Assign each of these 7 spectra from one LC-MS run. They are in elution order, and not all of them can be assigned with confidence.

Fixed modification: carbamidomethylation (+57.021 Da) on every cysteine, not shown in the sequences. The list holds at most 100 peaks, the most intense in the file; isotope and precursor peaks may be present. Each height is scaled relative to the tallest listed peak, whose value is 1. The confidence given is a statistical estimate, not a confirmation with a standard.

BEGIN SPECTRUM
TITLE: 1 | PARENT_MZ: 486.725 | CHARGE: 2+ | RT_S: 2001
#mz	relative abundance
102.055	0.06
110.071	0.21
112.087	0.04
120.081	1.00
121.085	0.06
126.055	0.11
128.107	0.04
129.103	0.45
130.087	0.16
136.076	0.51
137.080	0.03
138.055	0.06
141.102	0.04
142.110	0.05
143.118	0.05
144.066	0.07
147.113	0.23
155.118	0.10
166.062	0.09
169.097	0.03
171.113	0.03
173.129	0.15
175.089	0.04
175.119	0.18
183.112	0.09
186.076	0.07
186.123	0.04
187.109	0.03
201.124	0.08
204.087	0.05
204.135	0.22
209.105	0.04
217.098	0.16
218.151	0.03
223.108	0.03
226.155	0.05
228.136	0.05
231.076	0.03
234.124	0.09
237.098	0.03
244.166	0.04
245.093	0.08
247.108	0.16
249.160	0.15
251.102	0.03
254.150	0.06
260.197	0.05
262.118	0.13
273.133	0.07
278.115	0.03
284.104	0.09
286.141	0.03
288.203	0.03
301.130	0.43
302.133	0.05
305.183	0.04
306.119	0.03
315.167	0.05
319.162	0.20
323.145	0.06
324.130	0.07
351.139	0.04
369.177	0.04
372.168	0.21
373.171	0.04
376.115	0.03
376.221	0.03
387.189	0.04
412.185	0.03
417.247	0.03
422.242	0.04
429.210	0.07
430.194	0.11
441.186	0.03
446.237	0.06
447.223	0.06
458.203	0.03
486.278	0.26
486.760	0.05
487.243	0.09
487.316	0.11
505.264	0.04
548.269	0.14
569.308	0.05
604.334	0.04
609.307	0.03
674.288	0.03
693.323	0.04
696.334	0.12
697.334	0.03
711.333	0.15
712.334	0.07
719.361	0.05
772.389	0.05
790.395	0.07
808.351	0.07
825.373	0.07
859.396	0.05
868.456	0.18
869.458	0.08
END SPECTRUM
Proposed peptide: FNYTQN[Deamidated]GK, almost certain, 99%
Fragment annotation: 147.113 (y(1)), 204.135 (y(2)), 319.162 (y(3)), 447.223 (y(4)), 548.269 (y(5)), 711.333 (y(6)), 825.373 (y(7)), 262.118 (b(2)), 129.103 (y(1)-H2O), 130.087 (y(1)-NH3), 186.123 (y(2)-H2O), 187.109 (y(2)-NH3), 429.210 (y(4)-H2O), 430.194 (y(4)-NH3), 693.323 (y(6)-H2O), 808.351 (y(7)-NH3), 245.093 (b(2)-NH3), 234.124 (a(2)), 120.081 (imm(F)), 136.076 (imm(Y)), 121.085 (imm(F) isotope), 137.080 (imm(Y) isotope), 712.334 (y(6) isotope)

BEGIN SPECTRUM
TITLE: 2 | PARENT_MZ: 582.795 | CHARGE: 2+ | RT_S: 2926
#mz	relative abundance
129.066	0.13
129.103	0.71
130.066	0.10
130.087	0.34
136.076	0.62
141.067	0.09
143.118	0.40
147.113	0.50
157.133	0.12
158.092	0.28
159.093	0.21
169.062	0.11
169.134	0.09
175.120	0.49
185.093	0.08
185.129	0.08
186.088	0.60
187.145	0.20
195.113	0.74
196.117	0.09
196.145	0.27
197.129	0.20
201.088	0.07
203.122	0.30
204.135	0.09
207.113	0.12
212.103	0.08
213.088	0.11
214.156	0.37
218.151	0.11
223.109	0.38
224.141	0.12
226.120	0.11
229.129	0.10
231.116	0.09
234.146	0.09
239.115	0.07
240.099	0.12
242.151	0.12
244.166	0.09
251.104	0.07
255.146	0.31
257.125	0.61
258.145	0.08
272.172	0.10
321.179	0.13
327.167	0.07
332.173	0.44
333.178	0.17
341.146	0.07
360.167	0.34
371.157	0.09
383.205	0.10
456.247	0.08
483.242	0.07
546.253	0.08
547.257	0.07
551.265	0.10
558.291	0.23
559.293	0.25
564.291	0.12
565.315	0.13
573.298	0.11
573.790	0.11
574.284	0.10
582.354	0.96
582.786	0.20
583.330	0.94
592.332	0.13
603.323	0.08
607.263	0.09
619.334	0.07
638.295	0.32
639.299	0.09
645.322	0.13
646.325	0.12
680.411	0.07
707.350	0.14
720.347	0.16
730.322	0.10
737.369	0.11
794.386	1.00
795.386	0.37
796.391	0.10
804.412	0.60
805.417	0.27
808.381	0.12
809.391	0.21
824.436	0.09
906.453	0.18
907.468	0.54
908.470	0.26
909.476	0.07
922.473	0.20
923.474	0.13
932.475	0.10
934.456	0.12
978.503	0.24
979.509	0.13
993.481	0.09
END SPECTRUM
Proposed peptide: NAAIGVSSMSAR via the M+1 peak, almost certain, 99%
Fragment annotation: 175.120 (y(1)), 551.265 (y(5)), 638.295 (y(6)), 737.369 (y(7)), 794.386 (y(8)), 907.468 (y(9)), 978.503 (y(10)), 186.088 (b(2)), 257.125 (b(3)), 169.062 (b(2)-NH3), 239.115 (b(3)-H2O), 240.099 (b(3)-NH3), 158.092 (a(2)), 229.129 (a(3)), 573.298 (precursor-H2O 2+), 242.151 (internal AIG), 639.299 (y(6) isotope), 795.386 (y(8) isotope), 796.391 (y(8) 2nd isotope), 908.470 (y(9) isotope), 909.476 (y(9) 2nd isotope), 979.509 (y(10) isotope)

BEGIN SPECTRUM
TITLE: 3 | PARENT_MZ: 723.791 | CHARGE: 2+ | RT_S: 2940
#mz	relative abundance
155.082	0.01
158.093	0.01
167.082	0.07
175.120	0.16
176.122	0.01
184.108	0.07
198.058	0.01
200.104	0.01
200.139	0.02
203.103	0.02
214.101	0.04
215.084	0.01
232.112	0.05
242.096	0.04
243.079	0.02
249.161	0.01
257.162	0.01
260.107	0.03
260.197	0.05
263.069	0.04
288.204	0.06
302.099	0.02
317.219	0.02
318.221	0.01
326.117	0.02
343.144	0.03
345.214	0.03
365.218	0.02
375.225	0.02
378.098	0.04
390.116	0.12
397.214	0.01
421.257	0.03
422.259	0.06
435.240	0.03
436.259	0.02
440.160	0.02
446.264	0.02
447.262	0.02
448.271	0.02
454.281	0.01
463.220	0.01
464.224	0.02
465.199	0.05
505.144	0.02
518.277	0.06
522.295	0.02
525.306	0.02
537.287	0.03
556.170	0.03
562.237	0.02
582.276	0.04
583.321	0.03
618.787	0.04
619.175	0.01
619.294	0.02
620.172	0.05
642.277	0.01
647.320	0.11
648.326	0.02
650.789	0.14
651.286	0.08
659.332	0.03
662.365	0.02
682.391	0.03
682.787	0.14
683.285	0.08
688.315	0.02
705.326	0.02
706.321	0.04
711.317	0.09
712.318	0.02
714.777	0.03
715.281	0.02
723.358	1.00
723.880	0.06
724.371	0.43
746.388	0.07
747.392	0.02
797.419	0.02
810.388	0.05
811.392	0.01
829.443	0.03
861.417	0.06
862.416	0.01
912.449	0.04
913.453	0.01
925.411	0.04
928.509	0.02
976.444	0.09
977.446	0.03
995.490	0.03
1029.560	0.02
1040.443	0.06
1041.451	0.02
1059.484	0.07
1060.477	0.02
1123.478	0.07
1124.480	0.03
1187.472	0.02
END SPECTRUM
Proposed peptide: QMM[Oxidation]DDVEMM[Dioxidation]IR, about even, 45% or QMM[Oxidation]DDVEM[Dioxidation]MIR, about even, 45%
These differ only in where the modification sits.
Fragment annotation, assuming the first: 175.120 (y(1)), 288.204 (y(2)), 582.276 (y(4)), 711.317 (y(5)), 810.388 (y(6)), 925.411 (y(7)), 1040.443 (y(8)), 1187.472 (y(9)), 260.107 (b(2)), 158.093 (y(1)-NH3), 1123.478 (y(9)-CH4SO), 242.096 (b(2)-H2O), 243.079 (b(2)-NH3), 343.144 (b(3)-CH4SO), 390.116 (b(3)-NH3), 505.144 (b(4)-NH3), 620.172 (b(5)-NH3), 232.112 (a(2)), 378.098 (internal M[Oxidation]DD), 176.122 (y(1) isotope), 712.318 (y(5) isotope), 811.392 (y(6) isotope), 1041.451 (y(8) isotope), 1124.480 (y(9)-CH4SO isotope)

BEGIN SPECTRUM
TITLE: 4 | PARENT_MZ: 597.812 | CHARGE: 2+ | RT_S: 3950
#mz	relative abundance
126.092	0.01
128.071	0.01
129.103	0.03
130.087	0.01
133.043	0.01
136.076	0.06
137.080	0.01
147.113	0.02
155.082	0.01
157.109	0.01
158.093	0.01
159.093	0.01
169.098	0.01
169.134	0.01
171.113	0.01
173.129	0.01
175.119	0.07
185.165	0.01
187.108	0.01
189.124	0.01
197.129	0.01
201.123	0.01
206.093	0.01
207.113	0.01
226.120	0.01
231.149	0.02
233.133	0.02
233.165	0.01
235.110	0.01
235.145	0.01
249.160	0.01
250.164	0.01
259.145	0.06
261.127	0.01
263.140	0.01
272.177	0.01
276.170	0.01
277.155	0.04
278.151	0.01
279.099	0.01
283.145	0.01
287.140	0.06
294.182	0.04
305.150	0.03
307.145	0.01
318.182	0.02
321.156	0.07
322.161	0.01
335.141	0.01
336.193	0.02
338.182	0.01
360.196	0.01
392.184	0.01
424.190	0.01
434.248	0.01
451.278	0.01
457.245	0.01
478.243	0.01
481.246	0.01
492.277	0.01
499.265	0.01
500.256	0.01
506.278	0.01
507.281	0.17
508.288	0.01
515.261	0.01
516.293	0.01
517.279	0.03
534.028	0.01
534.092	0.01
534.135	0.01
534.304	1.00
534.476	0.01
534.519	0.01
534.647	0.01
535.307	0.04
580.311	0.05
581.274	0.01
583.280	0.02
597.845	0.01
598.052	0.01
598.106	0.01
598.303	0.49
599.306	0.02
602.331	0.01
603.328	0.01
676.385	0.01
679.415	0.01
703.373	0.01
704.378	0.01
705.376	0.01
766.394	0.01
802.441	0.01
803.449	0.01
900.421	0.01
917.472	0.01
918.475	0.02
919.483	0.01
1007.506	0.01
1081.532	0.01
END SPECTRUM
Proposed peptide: LYDVTANIER via the M+1 peak, less likely, 35% or something unlisted, more likely than not, 65%
Fragment annotation: 175.119 (y(1)), 602.331 (y(5)), 703.373 (y(6)), 802.441 (y(7)), 917.472 (y(8)), 277.155 (b(2)), 392.184 (b(3)), 157.109 (y(1)-H2O), 158.093 (y(1)-NH3), 287.140 (y(2)-NH3), 259.145 (b(2)-H2O), 249.160 (a(2)), 136.076 (imm(Y)), 137.080 (imm(Y) isotope), 250.164 (a(2) isotope), 704.378 (y(6) isotope), 705.376 (y(6) 2nd isotope), 803.449 (y(7) isotope), 918.475 (y(8) isotope), 919.483 (y(8) 2nd isotope)

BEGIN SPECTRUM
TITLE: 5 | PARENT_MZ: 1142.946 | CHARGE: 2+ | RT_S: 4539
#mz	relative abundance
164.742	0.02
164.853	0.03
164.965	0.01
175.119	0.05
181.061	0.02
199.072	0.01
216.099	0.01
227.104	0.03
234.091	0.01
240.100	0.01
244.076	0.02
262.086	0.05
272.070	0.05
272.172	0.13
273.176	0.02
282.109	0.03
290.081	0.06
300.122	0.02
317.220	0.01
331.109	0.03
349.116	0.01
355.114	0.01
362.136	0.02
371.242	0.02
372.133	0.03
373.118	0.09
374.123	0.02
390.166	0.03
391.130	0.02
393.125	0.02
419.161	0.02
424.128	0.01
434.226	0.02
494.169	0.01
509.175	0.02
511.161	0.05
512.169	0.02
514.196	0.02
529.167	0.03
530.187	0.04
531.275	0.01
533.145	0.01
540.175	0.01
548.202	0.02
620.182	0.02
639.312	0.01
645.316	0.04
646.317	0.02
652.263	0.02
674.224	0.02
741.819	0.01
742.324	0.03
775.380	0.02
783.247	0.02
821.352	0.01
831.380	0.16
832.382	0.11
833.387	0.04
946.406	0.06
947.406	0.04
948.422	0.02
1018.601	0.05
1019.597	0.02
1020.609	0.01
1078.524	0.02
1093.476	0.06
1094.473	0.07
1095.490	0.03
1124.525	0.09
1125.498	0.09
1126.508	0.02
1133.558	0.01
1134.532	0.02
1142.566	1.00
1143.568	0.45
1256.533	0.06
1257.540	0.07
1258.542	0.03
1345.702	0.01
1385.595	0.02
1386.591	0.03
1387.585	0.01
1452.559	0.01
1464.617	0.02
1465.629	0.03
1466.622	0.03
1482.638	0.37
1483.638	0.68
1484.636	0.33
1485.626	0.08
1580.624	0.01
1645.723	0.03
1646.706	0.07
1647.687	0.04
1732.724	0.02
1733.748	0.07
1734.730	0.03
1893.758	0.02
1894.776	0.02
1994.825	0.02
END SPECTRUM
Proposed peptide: ECTCSYPEYFDGENCVPR via the M+2 peak, almost certain, 99%
Fragment annotation: 175.119 (y(1)), 272.172 (y(2)), 371.242 (y(3)), 531.275 (y(4)), 645.316 (y(5)), 831.380 (y(7)), 946.406 (y(8)), 1093.476 (y(9)), 1256.533 (y(10)), 1385.595 (y(11)), 1482.638 (y(12)), 741.819 (y(12) 2+), 1732.724 (y(14)), 290.081 (b(2)), 391.130 (b(3)), 1464.617 (y(12)-H2O), 272.070 (b(2)-H2O), 373.118 (b(3)-H2O), 533.145 (b(4)-H2O), 620.182 (b(5)-H2O), 783.247 (b(6)-H2O), 262.086 (a(2)), 331.109 (internal TCS-H2O), 349.116 (internal TCS), 390.166 (internal YPE), 652.263 (internal PEYFD), 273.176 (y(2) isotope), 374.123 (b(3)-H2O isotope), 646.317 (y(5) isotope), 742.324 (y(12) 2+ isotope), 832.382 (y(7) isotope), 833.387 (y(7) 2nd isotope), 947.406 (y(8) isotope), 1094.473 (y(9) isotope), 1257.540 (y(10) isotope), 1258.542 (y(10) 2nd isotope), 1386.591 (y(11) isotope), 1387.585 (y(11) 2nd isotope), 1465.629 (y(12)-H2O isotope), 1466.622 (y(12)-H2O 2nd isotope), 1483.638 (y(12) isotope), 1484.636 (y(12) 2nd isotope)

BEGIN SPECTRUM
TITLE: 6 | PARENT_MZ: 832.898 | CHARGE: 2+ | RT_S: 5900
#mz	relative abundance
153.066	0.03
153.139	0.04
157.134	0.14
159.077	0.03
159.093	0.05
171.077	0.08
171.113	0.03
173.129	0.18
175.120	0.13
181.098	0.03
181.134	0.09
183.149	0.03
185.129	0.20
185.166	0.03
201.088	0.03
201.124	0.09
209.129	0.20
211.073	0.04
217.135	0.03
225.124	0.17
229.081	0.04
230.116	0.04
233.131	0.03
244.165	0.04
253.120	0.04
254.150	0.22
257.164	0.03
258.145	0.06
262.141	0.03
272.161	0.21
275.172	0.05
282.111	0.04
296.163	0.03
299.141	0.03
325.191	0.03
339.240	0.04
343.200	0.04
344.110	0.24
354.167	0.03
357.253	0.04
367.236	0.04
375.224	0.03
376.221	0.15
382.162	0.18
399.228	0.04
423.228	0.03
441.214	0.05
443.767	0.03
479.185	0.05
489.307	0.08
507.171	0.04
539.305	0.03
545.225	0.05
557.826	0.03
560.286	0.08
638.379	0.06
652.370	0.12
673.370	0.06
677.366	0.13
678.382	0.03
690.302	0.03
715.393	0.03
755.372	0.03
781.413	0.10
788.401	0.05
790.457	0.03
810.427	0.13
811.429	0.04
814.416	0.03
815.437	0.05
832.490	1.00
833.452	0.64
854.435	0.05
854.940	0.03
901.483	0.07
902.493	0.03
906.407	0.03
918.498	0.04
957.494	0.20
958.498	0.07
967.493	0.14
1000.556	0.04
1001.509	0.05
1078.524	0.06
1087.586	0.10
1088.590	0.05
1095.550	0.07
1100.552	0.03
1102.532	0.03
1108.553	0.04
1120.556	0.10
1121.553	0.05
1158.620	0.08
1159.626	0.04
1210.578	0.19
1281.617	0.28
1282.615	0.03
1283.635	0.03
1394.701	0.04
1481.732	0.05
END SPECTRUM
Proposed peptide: [Acetyl]-ADDYASVLDIHFEK, less likely, 35% or something unlisted, more likely than not, 65%
Fragment annotation: 423.228 (y(3)), 560.286 (y(4)), 673.370 (y(5)), 788.401 (y(6)), 901.483 (y(7)), 1000.556 (y(8)), 1087.586 (y(9)), 1158.620 (y(10)), 229.081 (b(2)), 344.110 (b(3)), 507.171 (b(4)), 258.145 (y(2)-H2O), 211.073 (b(2)-H2O), 201.088 (a(2)), 902.493 (y(7) isotope), 1088.590 (y(9) isotope), 1159.626 (y(10) isotope)

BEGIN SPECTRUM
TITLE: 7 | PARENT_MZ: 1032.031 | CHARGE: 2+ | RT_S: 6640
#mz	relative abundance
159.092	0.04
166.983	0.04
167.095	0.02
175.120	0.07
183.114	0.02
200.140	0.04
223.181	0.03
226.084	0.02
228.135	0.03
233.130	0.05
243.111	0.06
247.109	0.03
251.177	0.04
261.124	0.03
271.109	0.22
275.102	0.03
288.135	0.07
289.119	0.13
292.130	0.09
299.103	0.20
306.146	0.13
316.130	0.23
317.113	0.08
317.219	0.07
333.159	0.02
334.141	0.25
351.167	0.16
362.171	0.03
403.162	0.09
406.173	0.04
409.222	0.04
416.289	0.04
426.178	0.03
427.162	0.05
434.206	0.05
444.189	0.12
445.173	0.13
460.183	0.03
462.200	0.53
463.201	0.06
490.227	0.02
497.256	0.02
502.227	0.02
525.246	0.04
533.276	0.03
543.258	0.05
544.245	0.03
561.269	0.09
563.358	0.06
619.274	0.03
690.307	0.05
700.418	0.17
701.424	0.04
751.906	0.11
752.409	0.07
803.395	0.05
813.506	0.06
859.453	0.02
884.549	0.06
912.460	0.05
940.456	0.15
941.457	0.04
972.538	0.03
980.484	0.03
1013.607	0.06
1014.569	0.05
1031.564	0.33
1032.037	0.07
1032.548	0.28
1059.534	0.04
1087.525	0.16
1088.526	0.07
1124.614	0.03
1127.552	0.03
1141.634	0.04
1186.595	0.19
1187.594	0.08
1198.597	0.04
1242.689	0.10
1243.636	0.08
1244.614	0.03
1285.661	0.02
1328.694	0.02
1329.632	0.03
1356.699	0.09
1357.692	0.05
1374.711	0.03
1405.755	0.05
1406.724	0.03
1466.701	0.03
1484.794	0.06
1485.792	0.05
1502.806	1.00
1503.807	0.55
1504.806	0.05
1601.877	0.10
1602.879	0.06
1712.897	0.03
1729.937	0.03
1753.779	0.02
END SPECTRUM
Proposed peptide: [Acetyl]-QYQVPYTQEALHFVGLK, about even, 60% or something unlisted, about even, 40%
Fragment annotation: 317.219 (y(3)), 416.289 (y(4)), 563.358 (y(5)), 700.418 (y(6)), 813.506 (y(7)), 1141.634 (y(10)), 1242.689 (y(11)), 1405.755 (y(12)), 1502.806 (y(13)), 751.906 (y(13) 2+), 1601.877 (y(14)), 1729.937 (y(15)), 334.141 (b(2)), 462.200 (b(3)), 561.269 (b(4)), 1124.614 (y(10)-NH3), 1484.794 (y(13)-H2O), 1712.897 (y(15)-NH3), 316.130 (b(2)-H2O), 317.113 (b(2)-NH3), 444.189 (b(3)-H2O), 445.173 (b(3)-NH3), 543.258 (b(4)-H2O), 544.245 (b(4)-NH3), 306.146 (a(2)), 434.206 (a(3)), 533.276 (a(4)), 1032.037 (precursor 2+), 200.140 (internal QV-CO), 228.135 (internal QV), 233.130 (internal PY-CO), 261.124 (internal PY), 292.130 (internal YQ), 362.171 (internal PYT), 619.274 (internal PYTQE), 690.307 (internal PYTQEA), 463.201 (b(3) isotope), 701.424 (y(6) isotope), 752.409 (y(13) 2+ isotope), 1485.792 (y(13)-H2O isotope), 1503.807 (y(13) isotope), 1504.806 (y(13) 2nd isotope), 1602.879 (y(14) isotope)

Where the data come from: Sample origin: Bombyx mori. Experimental condition: material: whole animal; time: pupa, day 3 post-pupation; stage: pupa. The proteins underwent trypsin digestion. Run on Orbitrap Exploris 480, fragmented with HCD.